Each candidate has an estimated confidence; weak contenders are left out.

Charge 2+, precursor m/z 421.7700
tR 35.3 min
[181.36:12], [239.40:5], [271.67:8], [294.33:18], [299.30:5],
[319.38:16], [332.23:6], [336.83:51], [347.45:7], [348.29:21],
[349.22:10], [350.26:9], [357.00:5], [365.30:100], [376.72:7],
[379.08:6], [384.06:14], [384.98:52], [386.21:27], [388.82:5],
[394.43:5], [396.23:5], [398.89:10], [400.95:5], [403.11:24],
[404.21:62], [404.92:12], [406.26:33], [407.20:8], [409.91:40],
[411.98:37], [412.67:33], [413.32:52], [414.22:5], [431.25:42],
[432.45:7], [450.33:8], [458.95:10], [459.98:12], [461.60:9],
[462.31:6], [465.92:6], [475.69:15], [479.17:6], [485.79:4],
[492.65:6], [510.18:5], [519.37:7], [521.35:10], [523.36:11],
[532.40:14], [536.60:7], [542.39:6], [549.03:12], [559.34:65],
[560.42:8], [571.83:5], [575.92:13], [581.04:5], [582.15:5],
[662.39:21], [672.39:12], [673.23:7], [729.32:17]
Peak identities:
- y1, 181.36
- y2, 294.33
- y5 2+, 336.83
- y6 2+, 365.30
- parent-H2O 2+, 412.67
- y3, 431.25
- b5-NH3, 532.40
- y4-NH3, 542.39
- y4, 559.34
- y4 isotope, 560.42
- b6, 662.39
- y5, 672.39
- y5 isotope, 673.23
- y6, 729.32
Proposed sequence: LGLQHLR[Label:13C(6)], high
Formula: C31[13C]6H65N13O9
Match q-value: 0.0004
Protein match: ADP-ribosylation factor 5 (Arf5, P84084)
Residues: 143-149
Organism: Mus musculus
Measured neutral mass: 841.525 Da
Stretches of unproven order: none

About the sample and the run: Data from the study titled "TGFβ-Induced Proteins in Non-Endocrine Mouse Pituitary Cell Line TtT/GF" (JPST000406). The origin of the sample is Mus musculus. The sample: strain: TtT/GF; material: cultured cells; silac mix: vehicle (light) and SB431542 TGFβ receptor I inhibitor (heavy); fraction: fraction 24. Proteins were cut into peptides with trypsin. The mass spectrometer was LTQ Orbitrap. The fragment scans are low resolution (about ±0.5 m/z).